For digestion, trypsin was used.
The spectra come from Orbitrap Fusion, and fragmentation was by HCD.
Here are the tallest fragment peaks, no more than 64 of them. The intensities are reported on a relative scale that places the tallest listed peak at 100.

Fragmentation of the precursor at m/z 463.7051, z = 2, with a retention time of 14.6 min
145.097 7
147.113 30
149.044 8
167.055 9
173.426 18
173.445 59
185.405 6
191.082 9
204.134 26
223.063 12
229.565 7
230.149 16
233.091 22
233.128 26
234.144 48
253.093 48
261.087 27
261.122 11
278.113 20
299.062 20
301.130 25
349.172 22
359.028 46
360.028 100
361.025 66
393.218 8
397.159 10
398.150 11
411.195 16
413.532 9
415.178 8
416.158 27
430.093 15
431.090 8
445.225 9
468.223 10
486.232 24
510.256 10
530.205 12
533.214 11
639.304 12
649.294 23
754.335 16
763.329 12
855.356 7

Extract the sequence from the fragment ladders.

Precursor neutral mass is 925.396 Da (m/z 463.7051, charge state 2+).

We read the y series from the C-terminus, starting from water plus a proton (19.018):
y1 147.113: +128.095 = K
y2 234.144: +87.031 = S
y3 349.172: +115.028 = D
y4 486.232: +137.060 = H
y5 649.294: +163.062 = Y
Delta (MH+ - last y): 277.11 = perhaps N + Y (order unknown)

That gives {277.11}YHDSK; these steps do not settle the rest.

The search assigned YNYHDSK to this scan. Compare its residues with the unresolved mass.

- YN: calculated 277.106, observed 277.11
Calculated mass 925.393 Da; observed 925.396 Da.

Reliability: confident, 99%
Assigned peaks: 147.11: y1 | 234.14: y2 | 261.09: b2-NH3 | 278.11: b2 | 349.17: y3 | 416.16: int. YHD | 468.22: y4-H2O | 486.23: y4 | 649.29: y5